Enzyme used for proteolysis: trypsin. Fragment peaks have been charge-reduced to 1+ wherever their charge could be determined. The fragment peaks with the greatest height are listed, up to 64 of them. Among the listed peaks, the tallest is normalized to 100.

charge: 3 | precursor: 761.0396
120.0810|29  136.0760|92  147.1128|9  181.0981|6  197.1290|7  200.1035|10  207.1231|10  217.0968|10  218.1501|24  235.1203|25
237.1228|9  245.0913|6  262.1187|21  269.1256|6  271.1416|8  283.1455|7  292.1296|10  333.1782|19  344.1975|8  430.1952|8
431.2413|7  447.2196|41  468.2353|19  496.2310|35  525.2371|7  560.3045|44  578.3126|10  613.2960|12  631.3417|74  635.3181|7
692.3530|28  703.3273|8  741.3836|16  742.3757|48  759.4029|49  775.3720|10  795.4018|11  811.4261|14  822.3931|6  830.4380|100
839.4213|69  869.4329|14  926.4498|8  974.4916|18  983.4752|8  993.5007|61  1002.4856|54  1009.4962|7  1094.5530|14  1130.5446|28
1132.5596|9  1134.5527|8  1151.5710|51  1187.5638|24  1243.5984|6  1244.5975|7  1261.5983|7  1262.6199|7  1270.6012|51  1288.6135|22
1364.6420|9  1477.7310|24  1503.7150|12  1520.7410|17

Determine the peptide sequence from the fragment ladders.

The 3+ precursor at m/z 761.0396 corresponds to a neutral mass of 2280.097 Da.

The y ladder begins at 19.018 (water plus a proton) and is read from the C-terminus:
y1 147.1128: +128.0950 = K
y2 218.1501: +71.0373 = A
y3 333.1782: +115.0281 = D
y4 447.2196: +114.0414 = N
y5 560.3045: +113.0849 = L/I
y6 631.3417: +71.0372 = A
y7 759.4029: +128.0612 = Q
y8 830.4380: +71.0351 = A
y9 993.5007: +163.0627 = Y
y10 1094.5530: +101.0523 = T
y11 1151.5710: +57.0180 = G
MH+ exceeds the last y ion by 1129.53, corresponding to an unread stretch

b series, read from the N-terminus, beginning at a proton (1.007):
b2 262.1187: +261.1114 = a gap that could be F + N
b4 496.2310: +234.1123 = a gap that could be A + Y, or F + S, or H + P
b6 692.3530: +196.1220 = a gap that could be P + V
b7 839.4213: +147.0683 = F
b8 1002.4856: +163.0643 = Y
b9 1130.5446: +128.0590 = Q
b10 1187.5638: +57.0192 = G
b11 1288.6135: +101.0497 = T

What the steps support is [261.1114][234.1123][196.1220]FYQGTYAQALNDAK; they leave the rest open. L is written for L/I.

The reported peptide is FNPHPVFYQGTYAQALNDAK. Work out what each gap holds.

- FN: calculated 261.111, observed 261.1114
- PH: calculated 234.112, observed 234.1123
- PV: calculated 196.121, observed 196.1220
Its calculated mass is 2280.096 Da, and the precursor gives 2280.097.

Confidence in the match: very strong
Peak labels: {"imm. F": 120.0810, "imm. Y": 136.0760, "y1": 147.1128, "int(PV)": 197.1290, "int(AQ)": 200.1035, "int(PH-CO)": 207.1231, "y2": 218.1501, "int(PH)": 235.1203, "b2-NH3": 245.0913, "b2": 262.1187, "int(AQA)": 271.1416, "int(YQ)": 292.1296, "y3": 333.1782, "int(PVF)": 344.1975, "y4-NH3": 430.1952, "int(PHPV)": 431.2413, "y4": 447.2196, "a4": 468.2353, "b4": 496.2310, "y5": 560.3045, "int(PHPVF)": 578.3126, "y6": 631.3417, "int(PVFYQ)": 635.3181, "b6": 692.3530, "y7-H2O": 741.3836, "y7-NH3": 742.3757, "y7": 759.4029, "a7": 811.4261, "b7-NH3": 822.3931, "y8": 830.4380, "b7": 839.4213, "a8": 974.4916, "y9": 993.5007, "b8": 1002.4856, "y10": 1094.5530, "b9": 1130.5446, "y11-NH3": 1134.5527, "y11": 1151.5710, "b10": 1187.5638, "b11-H2O": 1270.6012, "b11": 1288.6135}